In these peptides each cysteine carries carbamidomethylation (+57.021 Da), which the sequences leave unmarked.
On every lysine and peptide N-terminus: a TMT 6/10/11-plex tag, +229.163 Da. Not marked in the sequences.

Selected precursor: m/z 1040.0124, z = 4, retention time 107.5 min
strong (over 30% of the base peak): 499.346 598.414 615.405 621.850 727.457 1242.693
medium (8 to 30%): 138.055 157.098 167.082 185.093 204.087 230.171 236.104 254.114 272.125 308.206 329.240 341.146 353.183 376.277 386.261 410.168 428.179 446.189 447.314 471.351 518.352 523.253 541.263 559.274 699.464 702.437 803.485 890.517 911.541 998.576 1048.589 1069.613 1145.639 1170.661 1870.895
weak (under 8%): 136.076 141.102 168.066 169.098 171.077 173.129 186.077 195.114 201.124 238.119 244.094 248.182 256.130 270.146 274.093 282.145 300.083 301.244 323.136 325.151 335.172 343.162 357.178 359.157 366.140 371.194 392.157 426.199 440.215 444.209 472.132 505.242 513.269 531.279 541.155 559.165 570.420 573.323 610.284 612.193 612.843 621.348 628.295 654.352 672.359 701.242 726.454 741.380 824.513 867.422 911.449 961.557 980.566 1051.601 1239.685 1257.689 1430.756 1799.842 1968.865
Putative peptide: VGIVEPSSATSGDS[+79.9663]DDAAPSSSSILSSTPPSASTSPAAK
Confidence in the match: 0.75
Close rivals: VGIVEPSSATS[+79.9663]GDSDDAAPSSSSILSSTPPSASTSPAAK (0.10)
Localization is not certain.
Source protein: Phosphofurin acidic cluster sorting protein 2 (Pacs2, Q3V3Q7)
Species: Mus musculus
Observed mass: 4156.020 Da
Interpreted peaks under the best match: 141.102: int AP-CO, 157.098: int PS-CO, 167.082: int PS-H2O, 169.098: int AP, 173.129: int SI-CO, 185.093: int PS, 195.114: int PP, 201.124: int SI, 230.171: cleaved tag, 238.119: int APS-H2O, 254.114: int PSS-H2O, 256.130: int APS, 272.125: int PSS, 282.145: int PPS, 301.244: a1, 308.206: y4 2+, 329.240: b1, 343.162: int PSSA, 353.183: int PPSA, 357.178: int TSPA, 359.157: int PSSS, 376.277: y1, 386.261: b2, 440.215: int PPSAS, 444.209: int PSSAT, 446.189: int PSSSS, 447.314: y2, 471.351: a3, 499.346: b3, 518.352: y3, 541.263: int PPSAST, 559.274: int PSSSSI, 570.420: a4, 573.323: y10 2+, 598.414: b4, 612.843: y11-H2O 2+, 615.405: y4, 621.850: y11 2+, 699.464: a5, 702.437: y5, 727.457: b5, 803.485: y6, 824.513: b6, 890.517: y7, 911.541: b7, 961.557: y8, 980.566: b8-H2O, 998.576: b8, 1048.589: y9, 1051.601: b9-H2O, 1069.613: b9, 1145.639: y10, 1170.661: b10, 1239.685: b11-H2O, 1242.693: y11, 1257.689: b11, 1799.842: b17-H3PO4, 1870.895: b18-H3PO4, 1968.865: b18

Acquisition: Biological source: Mus musculus. Sample details: method: TMT labelled, phosphopeptide enrichment, LC-MS/MS. For digestion, trypsin was used. Fragmentation method: HCD.